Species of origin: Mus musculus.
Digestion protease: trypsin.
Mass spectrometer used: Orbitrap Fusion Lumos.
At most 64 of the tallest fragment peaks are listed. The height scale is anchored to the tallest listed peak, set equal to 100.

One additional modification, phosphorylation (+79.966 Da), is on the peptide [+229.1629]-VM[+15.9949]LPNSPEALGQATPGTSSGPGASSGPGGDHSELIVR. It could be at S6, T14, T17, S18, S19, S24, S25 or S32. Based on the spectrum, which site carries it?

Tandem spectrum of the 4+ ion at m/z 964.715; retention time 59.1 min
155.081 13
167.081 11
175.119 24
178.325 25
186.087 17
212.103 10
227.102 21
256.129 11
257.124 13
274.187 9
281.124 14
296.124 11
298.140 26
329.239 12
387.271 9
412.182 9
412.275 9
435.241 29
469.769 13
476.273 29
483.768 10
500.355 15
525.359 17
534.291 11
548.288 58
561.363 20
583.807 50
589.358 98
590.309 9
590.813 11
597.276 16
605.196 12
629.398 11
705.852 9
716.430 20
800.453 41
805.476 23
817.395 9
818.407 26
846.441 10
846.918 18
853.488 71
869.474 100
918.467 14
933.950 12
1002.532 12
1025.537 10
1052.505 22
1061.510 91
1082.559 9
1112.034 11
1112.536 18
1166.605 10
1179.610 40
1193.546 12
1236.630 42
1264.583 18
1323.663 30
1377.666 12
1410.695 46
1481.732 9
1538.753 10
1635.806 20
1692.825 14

A modification at S6 accounts for b8 at 1193.546, b9 at 1264.583 and b10 at 1377.666, whereas one at T14 does not. Placement on S6 fits y23 2+ at 1061.510, b9 at 1264.583 and b10 at 1377.666; placement on T17 does not. Localization to S6 is in line with y20 2+ at 933.950, y23 2+ at 1061.510 and b9 at 1264.583; localization to S18 is not. Site: S6. Peptide: [+229.1629]-VM[+15.9949]LPNS[+79.9663]PEALGQATPGTSSGPGASSGPGGDHSELIVR.

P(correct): 0.99
What each peak is:
y1 +R: 175.119
y2 +V: 274.187
y3 +I: 387.271
y4 +L: 500.355
y5 +E: 629.398
y6 +S: 716.430
y7 +H: 853.488
y9 +GD: 1025.537
y10 +G: 1082.559
y11 +P: 1179.610
y11 2+: 590.309
y12 +G: 1236.630
y13 +S: 1323.663
y14 +S: 1410.695
y14 2+: 705.852
y15 +A: 1481.732
y16 +G: 1538.753
y17 +P: 1635.806
y17 2+: 818.407
y18 +G: 1692.825
y18 2+: 846.918
y20 2+ +SS: 933.950
y23 2+ +PGT: 1061.510
y24 2+ +T: 1112.034
b1 +[+229.1629]-V: 329.239
b2 +M[+15.9949]: 476.273
b3 +L: 589.358
b5 +PN: 800.453
b8 +S[+79.9663]PE: 1193.546
b9 +A: 1264.583
b10 +L: 1377.666
y23-H2O 2+: 1052.505
b2-CH4SO: 412.275
b3-CH4SO: 525.359
b6-H3PO4: 869.474
b9-H3PO4: 1166.605
a3: 561.363
internal PG: 155.081
internal GQ: 186.087
internal PN: 212.103
internal PE: 227.102
internal TPG: 256.129
internal GQA: 257.124
internal PEA: 298.140
internal PNS[+79.9663]PE: 605.196
y11 2+ iso1: 590.813
y24 2+ iso1: 1112.536